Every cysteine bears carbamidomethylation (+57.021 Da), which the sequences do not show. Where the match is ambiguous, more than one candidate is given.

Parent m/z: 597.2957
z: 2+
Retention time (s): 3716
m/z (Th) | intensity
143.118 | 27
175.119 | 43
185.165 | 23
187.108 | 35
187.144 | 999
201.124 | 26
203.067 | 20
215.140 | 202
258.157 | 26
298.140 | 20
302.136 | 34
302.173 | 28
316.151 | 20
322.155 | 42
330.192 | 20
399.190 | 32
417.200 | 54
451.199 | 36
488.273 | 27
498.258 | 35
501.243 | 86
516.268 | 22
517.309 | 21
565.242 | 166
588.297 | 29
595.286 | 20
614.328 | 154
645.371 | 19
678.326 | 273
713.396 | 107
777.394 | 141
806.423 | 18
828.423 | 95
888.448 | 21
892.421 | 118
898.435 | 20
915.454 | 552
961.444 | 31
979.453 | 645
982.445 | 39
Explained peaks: 175.119 -> y1; 322.155 -> y2; 451.199 -> y3; 565.242 -> y4; 678.326 -> y5; 777.394 -> y6; 892.421 -> y7; 979.453 -> y8; 215.140 -> b2; 302.173 -> b3; 417.200 -> b4; 516.268 -> b5; 258.157 -> y2-CH4SO; 501.243 -> y4-CH4SO; 614.328 -> y5-CH4SO; 713.396 -> y6-CH4SO; 828.423 -> y7-CH4SO; 915.454 -> y8-CH4SO; 961.444 -> y8-H2O; 399.190 -> b4-H2O; 498.258 -> b5-H2O; 187.144 -> a2; 488.273 -> a5; 588.297 -> precursor-H2O²⁺; 201.124 -> int LS; 203.067 -> int SD; 298.140 -> int LSD-H2O; 302.136 -> int SDV; 316.151 -> int LSD
Best candidate: TLSDVLNEM(ox)R [confident]
Mods: oxidation on M9
Bonds covered: 8 of 9
Protein match: Antitoxin VapB47 (vapB47, P9WF23)
Position in protein: 87-96
Taxon: Mycobacterium tuberculosis
Precursor neutral mass: 1192.577 Da

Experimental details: Species: Mycobacterium tuberculosis H37Rv. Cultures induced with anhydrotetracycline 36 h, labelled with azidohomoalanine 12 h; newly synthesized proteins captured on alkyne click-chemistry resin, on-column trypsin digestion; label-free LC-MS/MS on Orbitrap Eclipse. The protease used was trypsin. Data were collected on Orbitrap Eclipse.